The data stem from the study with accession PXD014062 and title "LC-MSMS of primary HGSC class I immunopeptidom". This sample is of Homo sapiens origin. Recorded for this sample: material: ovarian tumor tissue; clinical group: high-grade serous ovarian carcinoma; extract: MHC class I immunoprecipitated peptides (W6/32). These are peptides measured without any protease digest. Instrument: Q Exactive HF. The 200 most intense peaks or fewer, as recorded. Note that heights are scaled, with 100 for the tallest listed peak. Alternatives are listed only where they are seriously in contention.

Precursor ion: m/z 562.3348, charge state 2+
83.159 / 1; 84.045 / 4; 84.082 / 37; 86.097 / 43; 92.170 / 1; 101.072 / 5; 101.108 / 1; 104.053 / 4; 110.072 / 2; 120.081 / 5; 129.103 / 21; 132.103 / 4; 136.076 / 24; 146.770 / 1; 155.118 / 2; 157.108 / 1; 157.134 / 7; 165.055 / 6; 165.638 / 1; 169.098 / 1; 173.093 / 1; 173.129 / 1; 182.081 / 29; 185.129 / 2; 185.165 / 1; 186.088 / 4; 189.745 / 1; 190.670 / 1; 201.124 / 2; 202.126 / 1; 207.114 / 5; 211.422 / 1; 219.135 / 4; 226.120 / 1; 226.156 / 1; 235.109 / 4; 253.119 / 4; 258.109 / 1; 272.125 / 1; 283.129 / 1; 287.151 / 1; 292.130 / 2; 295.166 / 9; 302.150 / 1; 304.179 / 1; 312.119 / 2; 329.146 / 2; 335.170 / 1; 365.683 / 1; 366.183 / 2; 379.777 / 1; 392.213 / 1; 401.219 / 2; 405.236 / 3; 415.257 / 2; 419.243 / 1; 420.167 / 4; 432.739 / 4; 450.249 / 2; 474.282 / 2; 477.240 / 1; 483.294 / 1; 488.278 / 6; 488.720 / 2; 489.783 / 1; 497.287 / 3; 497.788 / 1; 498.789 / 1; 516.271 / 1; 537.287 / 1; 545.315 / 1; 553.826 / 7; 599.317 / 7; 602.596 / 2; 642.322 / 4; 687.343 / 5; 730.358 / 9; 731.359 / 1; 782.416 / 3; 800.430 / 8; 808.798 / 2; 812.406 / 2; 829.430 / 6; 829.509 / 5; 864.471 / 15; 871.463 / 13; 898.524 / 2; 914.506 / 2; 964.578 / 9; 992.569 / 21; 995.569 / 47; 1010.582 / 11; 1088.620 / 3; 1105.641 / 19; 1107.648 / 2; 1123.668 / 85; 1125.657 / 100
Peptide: KPTRKFAYL, probability 0.90
Mods: none
Molecular formula: C54H86N14O12
Mass error: +0.1 ppm
Explained intensity: 45%
Cleavages seen: 4 of 8
Source protein: Large ribosomal subunit protein uL13 (RPL13A, P40429)
Position in protein: 130-138
Organism: Homo sapiens
Observed mass: 1122.655 Da
Assigned peaks: 132.103 y1, 295.166 y2, 898.524 y7, 995.569 y8, 226.156 b2, 829.509 b7, 415.257 b7^2, 992.569 b8, 488.278 b8-17^2, 101.108 a1, 964.578 a8, 553.826 precursor-17^2, 1123.668 precursor, 84.082 K-17 immonium, 86.097 L/I immonium, 120.081 F immonium, 136.076 Y immonium